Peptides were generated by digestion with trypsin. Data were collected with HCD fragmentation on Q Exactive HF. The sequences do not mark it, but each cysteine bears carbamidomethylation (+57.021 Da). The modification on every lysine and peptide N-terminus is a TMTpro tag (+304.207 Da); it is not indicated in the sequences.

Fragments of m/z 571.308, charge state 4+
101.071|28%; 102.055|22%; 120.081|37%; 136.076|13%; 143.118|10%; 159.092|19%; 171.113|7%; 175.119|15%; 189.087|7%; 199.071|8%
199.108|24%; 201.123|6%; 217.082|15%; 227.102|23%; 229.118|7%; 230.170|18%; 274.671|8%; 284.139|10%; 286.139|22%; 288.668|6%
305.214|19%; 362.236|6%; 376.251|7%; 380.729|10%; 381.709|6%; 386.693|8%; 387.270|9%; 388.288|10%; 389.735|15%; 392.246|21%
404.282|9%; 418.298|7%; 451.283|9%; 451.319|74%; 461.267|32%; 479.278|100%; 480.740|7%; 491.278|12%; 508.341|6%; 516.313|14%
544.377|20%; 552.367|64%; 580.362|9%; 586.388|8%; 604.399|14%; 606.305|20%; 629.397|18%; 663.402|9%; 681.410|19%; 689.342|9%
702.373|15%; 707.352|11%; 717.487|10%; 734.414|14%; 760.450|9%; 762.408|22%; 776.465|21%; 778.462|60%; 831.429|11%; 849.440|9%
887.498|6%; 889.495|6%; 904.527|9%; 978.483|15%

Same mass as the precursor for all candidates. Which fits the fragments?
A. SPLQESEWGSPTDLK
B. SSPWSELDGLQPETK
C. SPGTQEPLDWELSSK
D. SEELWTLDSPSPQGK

SSPWSELDGLQPETK, labeled B.

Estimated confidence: 0.99
Fragment matches:
y1+: 451.319
y2+: 552.367
y3+: 681.410
y4+: 778.462
y4++: 389.735
b1+: 392.246
b2+: 479.278
b4+: 762.408
b5+: 849.440
b6+: 978.483
y3-H2O+: 663.402
y4-H2O+: 760.450
y4-H2O++: 380.729
y5-NH3+: 889.495
b2-H2O+: 461.267
b5-H2O+: 831.429
a2+: 451.283
a4+: 734.414
int. GL-CO: 143.118
int. GL: 171.113
int. SE-CO: 189.087
int. SE-H2O: 199.071
int. PE-CO: 199.108
int. LD-CO: 201.123
int. SE: 217.082
int. PE: 227.102
int. LD: 229.118
int. PW: 284.139
int. LDG: 286.139
Q immonium: 101.071
E immonium: 102.055
W immonium: 159.092
intact tag: 305.214